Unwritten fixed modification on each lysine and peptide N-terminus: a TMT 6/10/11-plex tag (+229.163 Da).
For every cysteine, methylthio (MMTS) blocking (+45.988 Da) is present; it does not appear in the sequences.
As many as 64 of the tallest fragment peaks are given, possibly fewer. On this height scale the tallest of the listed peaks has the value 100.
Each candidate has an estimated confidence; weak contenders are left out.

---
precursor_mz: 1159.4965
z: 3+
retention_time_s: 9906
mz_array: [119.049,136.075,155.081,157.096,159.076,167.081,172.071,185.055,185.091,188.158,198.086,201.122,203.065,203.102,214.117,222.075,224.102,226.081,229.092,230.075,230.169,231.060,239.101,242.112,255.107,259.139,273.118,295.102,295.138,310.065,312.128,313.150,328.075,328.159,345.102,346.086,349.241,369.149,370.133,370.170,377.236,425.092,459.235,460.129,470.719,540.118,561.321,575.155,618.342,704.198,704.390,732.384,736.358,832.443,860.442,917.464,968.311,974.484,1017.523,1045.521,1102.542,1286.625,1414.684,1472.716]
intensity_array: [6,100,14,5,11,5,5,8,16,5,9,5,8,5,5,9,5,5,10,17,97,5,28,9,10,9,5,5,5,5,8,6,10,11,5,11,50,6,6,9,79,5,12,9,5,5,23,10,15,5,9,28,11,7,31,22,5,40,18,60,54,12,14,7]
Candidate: FPSGNQGGAGPSQGSGGGTGGNVYTEDNDDDLYG
Confidence: 90%
Modified residues: only the fixed ones
Error: -5.7 ppm
Matched intensity: 84%
Neutral mass: 3475.468 Da
Interpreted peaks: 136.075 = imm Y | 230.169 = intact tag | 377.236 = b1 | 1045.521 = b9 | 1102.542 = b10 | 349.241 = a1 | 974.484 = b8 | 860.442 = b6 | 732.384 = b5 | 239.101 = y2 | 561.321 = b3 | 917.464 = b7 | 1017.523 = a9 | 230.075 = internal-DN | 185.091 = internal-PS | 618.342 = b4 | 1414.684 = b13 | 155.081 = internal-GP | 1286.625 = b12 | 346.086 = internal-DDD | 328.159 = internal-GGNV | 159.076 = internal-GT | 229.092 = internal-GGN | 255.107 = internal-SQG-H2O | 242.112 = internal-PSG | 370.170 = internal-GPSQ | 704.390 = a5 | 460.129 = internal-DNDD | 203.065 = internal-DD-CO | 832.443 = a6 | 313.150 = internal-PSQ | 345.102 = internal-DND | 231.060 = internal-DD | 214.117 = internal-NV | 157.096 = internal-PS-CO | 273.118 = internal-SQG | 167.081 = internal-PS-H2O | 295.138 = internal-PSQ-H2O | 224.102 = internal-PSG-H2O | 172.071 = internal-GN

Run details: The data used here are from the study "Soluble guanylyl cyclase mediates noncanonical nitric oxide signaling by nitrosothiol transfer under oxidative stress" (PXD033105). The study covers Mus musculus and Rattus norvegicus. Protein cleavage by trypsin. Instrument | Q Exactive HF.